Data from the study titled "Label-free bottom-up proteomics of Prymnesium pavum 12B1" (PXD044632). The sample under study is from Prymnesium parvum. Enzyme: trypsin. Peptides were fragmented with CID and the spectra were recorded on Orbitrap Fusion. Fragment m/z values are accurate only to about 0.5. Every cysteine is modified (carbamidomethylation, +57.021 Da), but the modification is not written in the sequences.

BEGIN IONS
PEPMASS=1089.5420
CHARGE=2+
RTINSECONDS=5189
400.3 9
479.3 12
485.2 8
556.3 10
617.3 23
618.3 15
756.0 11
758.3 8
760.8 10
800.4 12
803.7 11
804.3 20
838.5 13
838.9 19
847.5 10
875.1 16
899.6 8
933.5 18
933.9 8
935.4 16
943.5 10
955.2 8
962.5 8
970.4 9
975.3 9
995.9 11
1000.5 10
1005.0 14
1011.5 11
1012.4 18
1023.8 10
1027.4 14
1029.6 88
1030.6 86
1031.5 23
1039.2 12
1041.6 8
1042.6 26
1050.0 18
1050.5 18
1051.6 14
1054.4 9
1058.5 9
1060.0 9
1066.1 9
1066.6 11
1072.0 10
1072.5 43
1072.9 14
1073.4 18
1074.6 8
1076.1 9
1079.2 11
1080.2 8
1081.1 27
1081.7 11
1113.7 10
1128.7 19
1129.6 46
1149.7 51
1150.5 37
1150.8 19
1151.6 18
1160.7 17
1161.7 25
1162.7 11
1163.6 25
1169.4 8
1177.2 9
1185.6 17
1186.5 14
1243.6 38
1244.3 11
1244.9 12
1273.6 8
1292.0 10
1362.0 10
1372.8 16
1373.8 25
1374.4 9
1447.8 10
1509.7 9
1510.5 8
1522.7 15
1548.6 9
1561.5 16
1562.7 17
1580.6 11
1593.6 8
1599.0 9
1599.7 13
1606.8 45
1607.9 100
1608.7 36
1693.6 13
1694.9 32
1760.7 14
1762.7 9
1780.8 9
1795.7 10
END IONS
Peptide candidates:
* GVNLTSPHEDVPAEDVVMLR (very likely, 90%)
Mods: none
Explained intensity: 23%
Bonds covered: 8 of 19
Protein: inorganic diphosphatase (AB1Y20_020116, A0AB34JWA3)
Protein positions: 128-147
Species: Prymnesium parvum
Measured neutral mass: 2177.069 Da
Order taken from the database: G1-T5, P12-D15, V16-R20
Fragment ions: b5 = 485.2; y5 = 617.3; y15++ = 847.5; b9 = 935.4; y9 = 1029.6; b10 = 1050.5; b10 isotope = 1051.6; y10 = 1128.7; b11 = 1149.7; b11 isotope = 1150.5; y11 = 1243.6; y12 = 1372.8; y13 = 1509.7; y13 isotope = 1510.5; y14 = 1606.8